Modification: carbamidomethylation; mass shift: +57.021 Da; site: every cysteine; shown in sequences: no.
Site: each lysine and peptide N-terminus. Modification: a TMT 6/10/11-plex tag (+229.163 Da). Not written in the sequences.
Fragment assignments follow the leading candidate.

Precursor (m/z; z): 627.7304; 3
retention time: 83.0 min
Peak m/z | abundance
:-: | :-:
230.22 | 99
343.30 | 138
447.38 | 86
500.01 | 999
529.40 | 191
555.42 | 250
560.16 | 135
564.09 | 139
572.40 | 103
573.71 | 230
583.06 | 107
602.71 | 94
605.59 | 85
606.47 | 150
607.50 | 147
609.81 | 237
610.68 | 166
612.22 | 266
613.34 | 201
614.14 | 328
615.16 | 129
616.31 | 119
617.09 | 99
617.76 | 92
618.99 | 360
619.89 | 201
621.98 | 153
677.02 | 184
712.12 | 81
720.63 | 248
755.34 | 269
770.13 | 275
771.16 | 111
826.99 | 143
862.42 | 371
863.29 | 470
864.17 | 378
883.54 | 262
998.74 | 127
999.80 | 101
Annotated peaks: b1 = 343.30, y2 = 447.38, y5++ = 500.01, b3 = 529.40, y6++ = 564.09, precursor-H2O+++ = 621.98, y8++ = 677.02, y9++ = 720.63, b5 = 755.34, y10++ = 770.13, b6 = 883.54, y5 = 998.74, y5 isotope = 999.80
Rank 1: LVSPEQPPKAK [very high]
Molecular formula: C78[13C]12H152N17[15N]3O22
Error: -0.5 ppm
Intensity explained: 38%
Bonds covered: 6 of 10
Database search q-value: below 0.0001
Protein: Band 4.1-like protein 2 (EPB41L2, O43491)
Protein positions: 497-507
Species: Homo sapiens
Measured neutral mass: 1880.169 Da
Residues the ladder does not order: P4-E5, P7-K9, A10-K11

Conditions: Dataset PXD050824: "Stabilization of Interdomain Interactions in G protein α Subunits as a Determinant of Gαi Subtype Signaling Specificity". Organism: Homo sapiens. The sample was digested using trypsin. The measurements used Orbitrap Fusion as the mass spectrometer and CID for fragmentation. Fragments were measured at unit resolution, so match them within 0.5 m/z.